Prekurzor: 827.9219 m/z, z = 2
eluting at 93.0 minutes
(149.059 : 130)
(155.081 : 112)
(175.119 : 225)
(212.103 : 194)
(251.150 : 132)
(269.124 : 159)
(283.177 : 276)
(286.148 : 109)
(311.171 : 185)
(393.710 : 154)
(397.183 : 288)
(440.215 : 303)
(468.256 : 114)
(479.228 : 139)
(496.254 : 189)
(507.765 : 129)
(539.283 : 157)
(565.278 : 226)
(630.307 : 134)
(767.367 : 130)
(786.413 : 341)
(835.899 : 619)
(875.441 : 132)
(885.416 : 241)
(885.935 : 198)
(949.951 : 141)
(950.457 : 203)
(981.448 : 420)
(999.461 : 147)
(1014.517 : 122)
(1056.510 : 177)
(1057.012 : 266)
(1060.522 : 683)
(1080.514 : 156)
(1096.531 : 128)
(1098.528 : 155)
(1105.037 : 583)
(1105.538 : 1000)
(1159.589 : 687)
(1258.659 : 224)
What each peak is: {"y1": 175.119, "y6": 875.441, "y8": 1060.522, "y9": 1159.589, "y10": 1258.659, "b2": 155.081, "b3": 269.124, "b4": 397.183, "b5": 496.254, "b5-NH3": 479.228, "a5": 468.256}
Best hit: PGNQVVGQYYNFLR (confident)
Modifications: none
Formula: C76H111N21O21
Calculated monoisotopic mass: 1653.8263 Da
Precursor error: +1.8 ppm
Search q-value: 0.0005
Protein match: Glutamate decarboxylase (gadB, I6YG46)
Residues the ladder does not order: P1-G2, G7-Q8, Y9-L13

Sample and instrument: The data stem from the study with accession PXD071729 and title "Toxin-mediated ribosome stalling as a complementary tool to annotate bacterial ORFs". Species: Mycobacterium tuberculosis H37Rv. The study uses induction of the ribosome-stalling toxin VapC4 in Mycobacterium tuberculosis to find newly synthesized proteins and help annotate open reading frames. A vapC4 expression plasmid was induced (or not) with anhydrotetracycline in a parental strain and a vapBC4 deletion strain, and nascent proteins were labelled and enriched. Protein cleavage by trypsin. Acquisition was done on Orbitrap Eclipse.